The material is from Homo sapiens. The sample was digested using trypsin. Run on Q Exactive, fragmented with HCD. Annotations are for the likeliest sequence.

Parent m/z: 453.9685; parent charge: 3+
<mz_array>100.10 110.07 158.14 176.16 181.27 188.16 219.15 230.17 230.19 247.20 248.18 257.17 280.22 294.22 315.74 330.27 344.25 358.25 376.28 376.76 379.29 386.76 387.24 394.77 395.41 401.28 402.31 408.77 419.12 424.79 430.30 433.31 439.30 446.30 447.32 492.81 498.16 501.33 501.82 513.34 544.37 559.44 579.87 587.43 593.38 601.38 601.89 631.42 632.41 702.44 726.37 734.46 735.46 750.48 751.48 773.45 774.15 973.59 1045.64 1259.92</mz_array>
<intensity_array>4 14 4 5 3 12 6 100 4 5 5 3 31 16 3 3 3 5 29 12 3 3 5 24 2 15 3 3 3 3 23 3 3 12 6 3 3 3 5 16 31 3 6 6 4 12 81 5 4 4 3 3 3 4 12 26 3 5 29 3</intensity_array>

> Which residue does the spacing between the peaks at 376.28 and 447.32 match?
Spacing 71.04 -> alanine (A), residue mass 71.04.

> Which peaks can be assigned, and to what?
230.17 -> cleaved tag | 294.22 -> b_1^2 | 358.25 -> b_3^2 | 376.28 -> y_1 | 387.24 -> y_6^2 | 408.77 -> b_4^2 | 447.32 -> y_2 | 492.81 -> b_6^2 | 544.37 -> y_3 | 587.43 -> b_1 | 702.44 -> y_5

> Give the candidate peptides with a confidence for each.
[TMT6plex]-K[TMT6plex]AGTPAK[TMT6plex] - 0.99

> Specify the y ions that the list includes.
y1, y2, y3, y5 and y6.

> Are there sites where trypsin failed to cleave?
1: after K1.

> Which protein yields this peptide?
Troponin T, fast skeletal muscle (TNNT3, P45378), residues 255 to 261.

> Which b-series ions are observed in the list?
b1, b3, b4 and b6.